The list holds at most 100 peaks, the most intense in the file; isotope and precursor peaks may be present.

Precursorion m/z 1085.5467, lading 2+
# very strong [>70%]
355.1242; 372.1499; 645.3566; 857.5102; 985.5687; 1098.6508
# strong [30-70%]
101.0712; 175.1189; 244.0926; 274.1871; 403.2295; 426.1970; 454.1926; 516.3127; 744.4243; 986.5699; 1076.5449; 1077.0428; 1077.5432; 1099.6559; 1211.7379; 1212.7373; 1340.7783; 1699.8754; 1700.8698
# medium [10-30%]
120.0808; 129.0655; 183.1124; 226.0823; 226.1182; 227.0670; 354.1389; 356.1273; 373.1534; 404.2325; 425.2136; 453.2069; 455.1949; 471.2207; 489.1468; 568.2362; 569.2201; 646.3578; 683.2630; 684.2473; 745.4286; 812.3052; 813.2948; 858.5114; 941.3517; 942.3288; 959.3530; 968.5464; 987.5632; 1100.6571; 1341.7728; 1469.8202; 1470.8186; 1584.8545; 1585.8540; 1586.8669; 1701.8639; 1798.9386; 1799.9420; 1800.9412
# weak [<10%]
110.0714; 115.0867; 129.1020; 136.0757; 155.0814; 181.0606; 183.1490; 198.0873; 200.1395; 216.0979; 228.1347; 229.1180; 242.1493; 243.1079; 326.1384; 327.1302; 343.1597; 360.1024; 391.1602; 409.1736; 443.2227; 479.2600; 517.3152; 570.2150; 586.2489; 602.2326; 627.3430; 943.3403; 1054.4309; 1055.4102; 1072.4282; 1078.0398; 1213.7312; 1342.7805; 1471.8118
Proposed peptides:
1) QDQVDDEELLQLVELEVR, almost certain, 99%
Modifications: none
Molecular formula: C92H152N24O36
Calculated mass: 2169.0801 Da
Explained intensity: 90%
Cleavages seen: 16 of 17
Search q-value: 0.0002
Fragment ions: 101.0712 (a1), 175.1189 (y1), 200.1395 (int. QV-CO), 216.0979 (a2), 226.0823 (b2-H2O), 227.0670 (b2-NH3), 228.1347 (int. QV), 229.1180 (int. VE), 242.1493 (int. LQ), 244.0926 (b2), 274.1871 (y2), 343.1597 (int. DQV), 354.1389 (b3-H2O), 355.1242 (b3-NH3), 356.1273 (b3-NH3 isotope), 360.1024 (int. DDE), 372.1499 (b3), 373.1534 (b3 isotope), 403.2295 (y3), 404.2325 (y3 isotope), 443.2227 (a4), 453.2069 (b4-H2O), 454.1926 (b4-NH3), 455.1949 (b4-NH3 isotope), 471.2207 (b4), 489.1468 (int. DDEE), 516.3127 (y4), 517.3152 (y4 isotope), 568.2362 (b5-H2O), 569.2201 (b5-NH3), 586.2489 (b5), 627.3430 (y5-H2O), 645.3566 (y5), 646.3578 (y5 isotope), 683.2630 (b6-H2O), 684.2473 (b6-NH3), 744.4243 (y6), 745.4286 (y6 isotope), 812.3052 (b7-H2O), 813.2948 (b7-NH3), 857.5102 (y7), 858.5114 (y7 isotope), 941.3517 (b8-H2O), 942.3288 (b8-NH3), 943.3403 (b8-NH3 isotope), 959.3530 (b8), 968.5464 (y8-NH3), 985.5687 (y8), 986.5699 (y8 isotope), 1054.4309 (b9-H2O), 1055.4102 (b9-NH3), 1076.5449 (parent-H2O++), 1077.0428 (parent-H2O++ isotope), 1077.5432 (parent-H2O++ 2nd isotope), 1078.0398 (parent-H2O++ 3rd isotope), 1098.6508 (y9), 1099.6559 (y9 isotope), 1100.6571 (y9 2nd isotope), 1211.7379 (y10), 1212.7373 (y10 isotope), 1213.7312 (y10 2nd isotope), 1340.7783 (y11), 1341.7728 (y11 isotope), 1342.7805 (y11 2nd isotope), 1469.8202 (y12), 1470.8186 (y12 isotope), 1471.8118 (y12 2nd isotope), 1584.8545 (y13), 1585.8540 (y13 isotope), 1586.8669 (y13 2nd isotope), 1699.8754 (y14), 1700.8698 (y14 isotope), 1701.8639 (y14 2nd isotope), 1798.9386 (y15), 1799.9420 (y15 isotope), 1800.9412 (y15 2nd isotope)

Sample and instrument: Sample origin: Nicotiana benthamiana. Leaf lysate GFP-Trap affinity capture, SDS elution, stacking-gel concentration, reduction/alkylation, in-gel trypsin digestion; nanoLC (EASY-nLC 1000, PepMap C18) MS/MS on Q Exactive. Sample conditions: material: leaf GFP affinity capture eluate; extract: GFP-Trap pull-down, in-gel trypsin digest. The digestion used trypsin. The measurements were made on Q Exactive.